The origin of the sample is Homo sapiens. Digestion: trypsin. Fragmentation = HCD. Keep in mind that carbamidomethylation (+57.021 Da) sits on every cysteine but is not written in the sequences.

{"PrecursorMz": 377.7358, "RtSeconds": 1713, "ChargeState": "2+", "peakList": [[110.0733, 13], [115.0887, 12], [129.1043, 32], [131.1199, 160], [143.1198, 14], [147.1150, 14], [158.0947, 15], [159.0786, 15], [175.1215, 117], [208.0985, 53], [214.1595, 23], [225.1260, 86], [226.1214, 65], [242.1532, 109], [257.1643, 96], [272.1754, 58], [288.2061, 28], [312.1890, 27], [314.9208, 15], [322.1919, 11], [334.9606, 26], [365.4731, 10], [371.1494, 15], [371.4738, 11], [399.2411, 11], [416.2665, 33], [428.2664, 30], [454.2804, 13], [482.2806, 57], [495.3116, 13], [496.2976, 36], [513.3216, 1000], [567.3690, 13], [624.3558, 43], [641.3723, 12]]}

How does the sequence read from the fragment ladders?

The 2+ precursor at m/z 377.7358 corresponds to a neutral mass of 753.457 Da.

y series read C-terminus first; origin at water plus a proton (19.018):
y1 175.1215: +156.1037 = R
y2 288.2061: +113.0846 = L/I
y3 416.2665: +128.0604 = Q
y4 513.3216: +97.0551 = P
MH+ - last y ion: 241.14 = possibly L/I + Q

Together the steps give {241.14}PQLR, with each open stretch written as its mass. L = Leu or Ile.

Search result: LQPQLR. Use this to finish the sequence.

241.14 = LQ (calculated 241.143)
Its calculated mass is 753.450 Da, and the precursor gives 753.457.

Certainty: 99%
What each peak is: 513.3216 = y4, 175.1215 = y1, 242.1532 = b2, 257.1643 = y4^2+, 225.1260 = b2-NH3, 226.1214 = internal-QP, 624.3558 = y5-NH3, 496.2976 = y4-NH3, 416.2665 = y3, 288.2061 = y2, 214.1595 = a2, 158.0947 = y1-NH3, 495.3116 = y4-H2O, 399.2411 = y3-NH3